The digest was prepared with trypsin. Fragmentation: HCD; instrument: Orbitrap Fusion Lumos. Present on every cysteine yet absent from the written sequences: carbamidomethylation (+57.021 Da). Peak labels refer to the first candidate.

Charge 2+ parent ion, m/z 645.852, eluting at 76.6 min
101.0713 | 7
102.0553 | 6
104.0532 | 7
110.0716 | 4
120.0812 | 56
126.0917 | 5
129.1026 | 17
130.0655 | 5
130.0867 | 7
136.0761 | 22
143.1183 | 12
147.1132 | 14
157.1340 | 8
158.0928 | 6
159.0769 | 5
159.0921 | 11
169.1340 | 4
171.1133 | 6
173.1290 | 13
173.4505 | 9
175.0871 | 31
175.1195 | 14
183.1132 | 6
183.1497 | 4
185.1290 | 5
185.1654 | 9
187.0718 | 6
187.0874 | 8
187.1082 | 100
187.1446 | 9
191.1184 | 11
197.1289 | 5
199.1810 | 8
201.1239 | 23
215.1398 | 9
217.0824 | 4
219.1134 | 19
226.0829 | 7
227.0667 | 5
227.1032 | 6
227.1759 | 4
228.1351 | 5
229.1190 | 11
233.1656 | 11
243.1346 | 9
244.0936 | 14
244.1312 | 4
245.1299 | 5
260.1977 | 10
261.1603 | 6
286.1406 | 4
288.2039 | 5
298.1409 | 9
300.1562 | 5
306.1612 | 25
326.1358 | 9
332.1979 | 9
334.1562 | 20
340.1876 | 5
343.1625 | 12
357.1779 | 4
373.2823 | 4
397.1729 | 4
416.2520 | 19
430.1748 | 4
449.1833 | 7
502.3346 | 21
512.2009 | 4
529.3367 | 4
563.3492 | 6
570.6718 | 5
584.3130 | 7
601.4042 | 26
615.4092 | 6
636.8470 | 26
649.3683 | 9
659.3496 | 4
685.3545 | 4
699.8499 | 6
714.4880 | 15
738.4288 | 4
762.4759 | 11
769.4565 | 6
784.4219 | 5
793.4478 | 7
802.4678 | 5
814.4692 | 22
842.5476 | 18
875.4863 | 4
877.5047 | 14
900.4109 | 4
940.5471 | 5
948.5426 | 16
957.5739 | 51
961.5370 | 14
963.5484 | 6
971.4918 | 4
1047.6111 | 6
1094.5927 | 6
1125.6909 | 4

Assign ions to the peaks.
[(147.1132, "y1 +K"), (260.1977, "y2 +L"), (373.2823, "y3 +I"), (615.4092, "y5 +LE"), (762.4759, "y6 +F"), (877.5047, "y7 +D"), (948.5426, "y8 +A"), (1047.6111, "y9 +V"), (244.0936, "b2 +QD"), (343.1625, "b3 +V"), (129.1026, "y1-H2O"), (130.0867, "y1-NH3"), (226.0829, "b2-H2O"), (227.0667, "b2-NH3"), (326.1358, "b3-NH3"), (397.1729, "b4-NH3"), (512.2009, "b5-NH3"), (900.4109, "b8-H2O"), (101.0713, "a1"), (636.8470, "precursor-H2O++"), (286.1406, "int DVA"), (102.0553, "immonium E"), (120.0812, "immonium F")]

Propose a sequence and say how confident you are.
QDVADFLEILK - 0.99

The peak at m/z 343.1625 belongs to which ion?
Identity of m/z 343.1625: b3 - the first 3 residues (QDV), charge 1+.